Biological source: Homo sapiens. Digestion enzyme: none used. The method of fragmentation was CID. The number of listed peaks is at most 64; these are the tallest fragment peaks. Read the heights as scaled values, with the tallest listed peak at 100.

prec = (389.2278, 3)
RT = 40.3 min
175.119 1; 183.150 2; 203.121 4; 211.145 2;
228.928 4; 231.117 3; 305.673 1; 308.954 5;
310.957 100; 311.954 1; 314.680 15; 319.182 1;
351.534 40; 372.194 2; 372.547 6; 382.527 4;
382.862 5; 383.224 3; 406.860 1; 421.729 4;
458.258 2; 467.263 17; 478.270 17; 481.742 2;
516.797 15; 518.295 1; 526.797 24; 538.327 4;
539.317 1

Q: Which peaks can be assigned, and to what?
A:
ion	m/z
y1 +R	175.119
y5 2+	314.680
y6 2+ +D	372.194
y7 2+ +V	421.729
y8 2+ +L	478.270
y8 3+	319.182
y9 2+ +P	526.797
y9 3+	351.534
b2 +LP	211.145
b5 +LVD	538.327
y5-H2O 2+	305.673
a2	183.150
precursor-H2O 3+	383.224

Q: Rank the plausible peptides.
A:
1) LPLVDTHSKR: 0.99